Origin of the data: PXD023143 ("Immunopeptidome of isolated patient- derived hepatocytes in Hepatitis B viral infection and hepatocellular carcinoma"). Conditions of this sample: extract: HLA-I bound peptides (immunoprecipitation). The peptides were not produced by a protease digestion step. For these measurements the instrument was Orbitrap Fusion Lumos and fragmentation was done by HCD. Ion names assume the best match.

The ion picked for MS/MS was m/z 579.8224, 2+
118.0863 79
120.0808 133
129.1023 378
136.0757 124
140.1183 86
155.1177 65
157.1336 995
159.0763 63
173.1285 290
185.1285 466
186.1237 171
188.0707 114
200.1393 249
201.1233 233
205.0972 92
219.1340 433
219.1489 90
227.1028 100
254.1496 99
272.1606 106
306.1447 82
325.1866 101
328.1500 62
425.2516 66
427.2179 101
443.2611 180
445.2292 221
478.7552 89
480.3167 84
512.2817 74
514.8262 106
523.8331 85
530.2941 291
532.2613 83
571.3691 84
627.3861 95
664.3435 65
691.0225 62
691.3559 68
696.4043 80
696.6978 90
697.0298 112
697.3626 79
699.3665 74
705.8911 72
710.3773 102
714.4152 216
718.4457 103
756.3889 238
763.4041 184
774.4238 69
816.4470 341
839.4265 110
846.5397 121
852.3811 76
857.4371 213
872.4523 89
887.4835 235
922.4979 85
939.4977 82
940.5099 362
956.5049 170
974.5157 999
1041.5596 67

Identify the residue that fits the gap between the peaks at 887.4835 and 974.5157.
The difference is 87.0322, which corresponds to serine (S), residue mass 87.0320.

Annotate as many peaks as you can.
{"118.0863": "y1", "219.1340": "y2", "445.2292": "y4", "532.2613": "y5", "816.4470": "y8", "887.4835": "y9", "974.5157": "y10", "185.1285": "b2", "272.1606": "b3", "627.3861": "b7", "714.4152": "b8", "940.5099": "b10", "1041.5596": "b11", "201.1233": "y2-H2O", "427.2179": "y4-H2O", "956.5049": "y10-H2O", "478.7552": "y10-H2O++", "254.1496": "b3-H2O", "325.1866": "b4-H2O", "696.4043": "b8-H2O", "922.4979": "b10-H2O", "512.2817": "b11-H2O++", "157.1336": "a2", "159.0763": "internal-SA", "186.1237": "internal-GK", "227.1028": "internal-PE", "328.1500": "internal-PET"}

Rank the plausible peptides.
ALSAGKVSPETV
ID confidence: 99%

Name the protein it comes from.
3-ketoacyl-CoA thiolase, mitochondrial (ACAA2, P42765), residues 40 to 51.

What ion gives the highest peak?
m/z 974.5157 corresponds to y10, i.e. the last 10 residues (SAGKVSPETV), charge 1+.